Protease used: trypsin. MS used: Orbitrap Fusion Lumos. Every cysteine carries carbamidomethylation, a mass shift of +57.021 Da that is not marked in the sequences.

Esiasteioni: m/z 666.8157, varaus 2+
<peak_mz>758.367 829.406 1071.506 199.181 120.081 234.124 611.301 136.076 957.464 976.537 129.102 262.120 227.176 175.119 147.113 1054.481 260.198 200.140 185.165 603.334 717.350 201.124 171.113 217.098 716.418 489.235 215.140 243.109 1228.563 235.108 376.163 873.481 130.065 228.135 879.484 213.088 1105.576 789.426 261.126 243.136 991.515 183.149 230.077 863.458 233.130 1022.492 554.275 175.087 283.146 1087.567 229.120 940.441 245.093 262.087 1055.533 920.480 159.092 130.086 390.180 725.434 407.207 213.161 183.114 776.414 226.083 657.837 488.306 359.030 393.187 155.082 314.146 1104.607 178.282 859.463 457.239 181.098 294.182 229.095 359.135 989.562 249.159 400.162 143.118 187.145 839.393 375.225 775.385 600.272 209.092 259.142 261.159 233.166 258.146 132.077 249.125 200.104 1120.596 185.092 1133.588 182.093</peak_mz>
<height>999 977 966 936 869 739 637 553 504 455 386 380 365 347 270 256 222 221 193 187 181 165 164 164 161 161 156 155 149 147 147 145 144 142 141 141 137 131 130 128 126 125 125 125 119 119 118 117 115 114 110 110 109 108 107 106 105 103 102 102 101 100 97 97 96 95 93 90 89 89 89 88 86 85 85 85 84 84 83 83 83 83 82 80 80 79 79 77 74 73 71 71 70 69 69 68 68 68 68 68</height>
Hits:
- NFNQAFGFMSR[+14.0157]	45%
Precursor neutral mass: 1331.617 Da
Explained peaks:
407.207 → y3
554.275 → y4
611.301 → y5
758.367 → y6
829.406 → y7
957.464 → y8
1071.506 → y9
262.120 → b2
376.163 → b3
259.142 → y2-NH3
390.180 → y3-NH3
940.441 → y8-NH3
1054.481 → y9-NH3
245.093 → b2-NH3
359.135 → b3-NH3
234.124 → a2
314.146 → int NQA
120.081 → imm F